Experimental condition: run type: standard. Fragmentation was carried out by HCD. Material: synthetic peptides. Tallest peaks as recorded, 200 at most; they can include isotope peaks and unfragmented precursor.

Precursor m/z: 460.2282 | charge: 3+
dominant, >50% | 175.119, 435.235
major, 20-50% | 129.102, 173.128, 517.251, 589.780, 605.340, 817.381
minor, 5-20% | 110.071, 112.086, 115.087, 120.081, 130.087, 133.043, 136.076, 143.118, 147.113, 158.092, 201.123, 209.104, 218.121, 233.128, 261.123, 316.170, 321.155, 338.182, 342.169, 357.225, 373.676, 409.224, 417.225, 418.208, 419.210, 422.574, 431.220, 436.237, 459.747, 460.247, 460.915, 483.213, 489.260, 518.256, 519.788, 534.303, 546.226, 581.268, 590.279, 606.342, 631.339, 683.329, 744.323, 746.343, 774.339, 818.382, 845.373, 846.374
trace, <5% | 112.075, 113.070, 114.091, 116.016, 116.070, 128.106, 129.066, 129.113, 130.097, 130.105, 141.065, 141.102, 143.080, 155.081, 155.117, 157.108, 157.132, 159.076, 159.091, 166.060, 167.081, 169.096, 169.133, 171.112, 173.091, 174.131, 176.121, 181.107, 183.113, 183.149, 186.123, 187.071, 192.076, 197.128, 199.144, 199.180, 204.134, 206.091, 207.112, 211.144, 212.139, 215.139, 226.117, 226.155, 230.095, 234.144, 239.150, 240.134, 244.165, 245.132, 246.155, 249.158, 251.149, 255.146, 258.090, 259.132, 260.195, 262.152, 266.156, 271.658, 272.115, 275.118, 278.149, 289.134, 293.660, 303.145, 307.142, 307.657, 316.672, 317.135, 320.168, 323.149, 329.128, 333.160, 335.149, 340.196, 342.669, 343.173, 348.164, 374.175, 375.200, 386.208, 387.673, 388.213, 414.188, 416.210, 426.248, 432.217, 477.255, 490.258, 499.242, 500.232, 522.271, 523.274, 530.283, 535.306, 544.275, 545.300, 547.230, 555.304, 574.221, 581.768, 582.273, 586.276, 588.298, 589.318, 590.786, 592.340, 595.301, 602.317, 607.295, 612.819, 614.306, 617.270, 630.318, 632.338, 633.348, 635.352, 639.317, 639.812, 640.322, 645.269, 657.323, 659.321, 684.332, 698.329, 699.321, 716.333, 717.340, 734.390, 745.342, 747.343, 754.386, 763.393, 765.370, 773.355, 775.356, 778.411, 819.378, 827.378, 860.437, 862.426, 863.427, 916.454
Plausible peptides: {"TVRC[+57.0215]PC[+57.0215]AVPYR": 0.99}
Intensity explained: 55%
Assignments:
y_1 +R: 175.119
y_2 +Y: 338.182
y_3 +P: 435.235
y_3++: 218.121
y_4 +V: 534.303
y_5 +A: 605.340
y_6 +C[+57.0215]: 765.370
y_7 +P: 862.426
y_9++ +RC[+57.0215]: 589.780
y_10++ +V: 639.317
b_2 +TV: 201.123
b_3 +R: 357.225
b_4 +C[+57.0215]: 517.251
b_4++: 259.132
b_5 +P: 614.306
b_5++: 307.657
b_6 +C[+57.0215]: 774.339
b_6++: 387.673
b_7 +A: 845.373
y_1-H2O: 157.108
y_1-NH3: 158.092
y_2-NH3: 321.155
y_3-H2O: 417.225
y_3-NH3: 418.208
y_9-NH3++: 581.268
b_2-H2O: 183.113
b_3-NH3: 340.196
b_4-H2O: 499.242
b_4-NH3: 500.232
b_7-H2O++: 414.188
a_2: 173.128
a_4: 489.260
a_6: 746.343
a_7: 817.381
AV-CO internal: 143.118
VP-CO internal: 169.133
AV internal: 171.112
VP internal: 197.128
C[+57.0215]P-CO internal: 230.095
PY-CO internal: 233.128
C[+57.0215]P internal: 258.090
PY internal: 261.123
PC[+57.0215]A internal: 329.128
VRC[+57.0215] internal: 416.210
RC[+57.0215]PC[+57.0215] internal: 574.221
immonium R-NH3: 112.086
immonium R: 129.113
immonium C(cam): 133.043
immonium Y: 136.076
a_2 13C: 174.131
y_1 13C: 176.121
y_3-NH3 13C: 419.210
y_3 13C: 436.237
a_4 13C: 490.258
b_4 13C: 518.256
y_4 13C: 535.306
y_9-NH3++ 13C: 581.768
y_9++ 13C: 590.279
y_9++ 13C2: 590.786
y_5 13C: 606.342
a_6 13C: 747.343
a_7 13C: 818.382
a_7 13C2: 819.378
b_7 13C: 846.374
y_7 13C: 863.427